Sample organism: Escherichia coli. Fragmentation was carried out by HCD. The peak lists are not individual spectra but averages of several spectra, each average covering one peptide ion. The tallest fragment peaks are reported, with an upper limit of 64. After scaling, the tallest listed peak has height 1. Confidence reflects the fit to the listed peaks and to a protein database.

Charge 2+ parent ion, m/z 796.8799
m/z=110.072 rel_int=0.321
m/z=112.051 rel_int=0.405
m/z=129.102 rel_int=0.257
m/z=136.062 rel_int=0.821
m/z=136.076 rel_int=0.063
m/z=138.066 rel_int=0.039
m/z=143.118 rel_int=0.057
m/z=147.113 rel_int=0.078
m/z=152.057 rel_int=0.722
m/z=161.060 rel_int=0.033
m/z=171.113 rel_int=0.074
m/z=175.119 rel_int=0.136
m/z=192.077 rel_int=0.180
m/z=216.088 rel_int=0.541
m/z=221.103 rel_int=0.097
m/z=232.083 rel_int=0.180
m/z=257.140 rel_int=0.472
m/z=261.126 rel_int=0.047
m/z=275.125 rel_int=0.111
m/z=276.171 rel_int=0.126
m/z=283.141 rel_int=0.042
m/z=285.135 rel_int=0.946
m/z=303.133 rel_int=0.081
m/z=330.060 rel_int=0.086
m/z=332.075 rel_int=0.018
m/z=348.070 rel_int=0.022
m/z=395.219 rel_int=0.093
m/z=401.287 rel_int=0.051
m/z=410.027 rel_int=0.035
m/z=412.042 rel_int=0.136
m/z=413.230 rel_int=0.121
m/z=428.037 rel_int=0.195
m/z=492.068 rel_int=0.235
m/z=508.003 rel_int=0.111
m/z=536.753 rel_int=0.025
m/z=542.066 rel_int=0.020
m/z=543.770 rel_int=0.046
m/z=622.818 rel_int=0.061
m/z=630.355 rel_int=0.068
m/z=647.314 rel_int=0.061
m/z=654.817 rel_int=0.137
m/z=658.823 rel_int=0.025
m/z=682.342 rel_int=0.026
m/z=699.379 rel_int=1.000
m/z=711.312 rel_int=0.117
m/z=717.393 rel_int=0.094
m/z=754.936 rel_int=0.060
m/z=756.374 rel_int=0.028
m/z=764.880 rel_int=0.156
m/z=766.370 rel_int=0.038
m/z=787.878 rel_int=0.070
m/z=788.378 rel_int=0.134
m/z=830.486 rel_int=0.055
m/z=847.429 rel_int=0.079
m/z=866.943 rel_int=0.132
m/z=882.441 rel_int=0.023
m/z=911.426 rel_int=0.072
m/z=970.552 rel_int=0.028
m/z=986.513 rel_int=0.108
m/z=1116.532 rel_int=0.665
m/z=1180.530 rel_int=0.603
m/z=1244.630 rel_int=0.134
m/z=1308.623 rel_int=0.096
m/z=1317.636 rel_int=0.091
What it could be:
- HFKPGDTVPEM(ox)YR - fairly confident
Mods: oxidation on M11 | Molecular formula: C71H105N19O21S | Calculated monoisotopic mass: 1591.7453 Da | Share of listed intensity explained: 40% | Cleavages seen: 5 of 12
Interpreted peaks:
m/z=110.072 rel_int=0.321 annotation=H immonium
m/z=112.051 rel_int=0.405 annotation=?
m/z=129.102 rel_int=0.257 annotation=?
m/z=136.062 rel_int=0.821 annotation=?
m/z=136.076 rel_int=0.063 annotation=Y immonium
m/z=138.066 rel_int=0.039 annotation=?
m/z=143.118 rel_int=0.057 annotation=?
m/z=147.113 rel_int=0.078 annotation=?
m/z=152.057 rel_int=0.722 annotation=?
m/z=161.060 rel_int=0.033 annotation=?
m/z=171.113 rel_int=0.074 annotation=?
m/z=175.119 rel_int=0.136 annotation=y1
m/z=192.077 rel_int=0.180 annotation=?
m/z=216.088 rel_int=0.541 annotation=?
m/z=221.103 rel_int=0.097 annotation=?
m/z=232.083 rel_int=0.180 annotation=?
m/z=257.140 rel_int=0.472 annotation=a2
m/z=261.126 rel_int=0.047 annotation=?
m/z=275.125 rel_int=0.111 annotation=?
m/z=276.171 rel_int=0.126 annotation=?
m/z=283.141 rel_int=0.042 annotation=?
m/z=285.135 rel_int=0.946 annotation=b2
m/z=303.133 rel_int=0.081 annotation=?
m/z=330.060 rel_int=0.086 annotation=?
m/z=332.075 rel_int=0.018 annotation=?
m/z=348.070 rel_int=0.022 annotation=?
m/z=395.219 rel_int=0.093 annotation=b3-H2O
m/z=401.287 rel_int=0.051 annotation=?
m/z=410.027 rel_int=0.035 annotation=?
m/z=412.042 rel_int=0.136 annotation=?
m/z=413.230 rel_int=0.121 annotation=b3
m/z=428.037 rel_int=0.195 annotation=?
m/z=492.068 rel_int=0.235 annotation=?
m/z=508.003 rel_int=0.111 annotation=?
m/z=536.753 rel_int=0.025 annotation=?
m/z=542.066 rel_int=0.020 annotation=?
m/z=543.770 rel_int=0.046 annotation=?
m/z=622.818 rel_int=0.061 annotation=y11-CH4SO++
m/z=630.355 rel_int=0.068 annotation=?
m/z=647.314 rel_int=0.061 annotation=y5-CH4SO
m/z=654.817 rel_int=0.137 annotation=y11++
m/z=658.823 rel_int=0.025 annotation=?
m/z=682.342 rel_int=0.026 annotation=?
m/z=699.379 rel_int=1.000 annotation=?
m/z=711.312 rel_int=0.117 annotation=y5
m/z=717.393 rel_int=0.094 annotation=?
m/z=754.936 rel_int=0.060 annotation=?
m/z=756.374 rel_int=0.028 annotation=?
m/z=764.880 rel_int=0.156 annotation=p-CH4SO++
m/z=766.370 rel_int=0.038 annotation=?
m/z=787.878 rel_int=0.070 annotation=p-H2O++
m/z=788.378 rel_int=0.134 annotation=?
m/z=830.486 rel_int=0.055 annotation=?
m/z=847.429 rel_int=0.079 annotation=y7-CH4SO
m/z=866.943 rel_int=0.132 annotation=?
m/z=882.441 rel_int=0.023 annotation=b8
m/z=911.426 rel_int=0.072 annotation=y7
m/z=970.552 rel_int=0.028 annotation=?
m/z=986.513 rel_int=0.108 annotation=?
m/z=1116.532 rel_int=0.665 annotation=y10-CH4SO
m/z=1180.530 rel_int=0.603 annotation=y10
m/z=1244.630 rel_int=0.134 annotation=y11-CH4SO
m/z=1308.623 rel_int=0.096 annotation=y11
m/z=1317.636 rel_int=0.091 annotation=?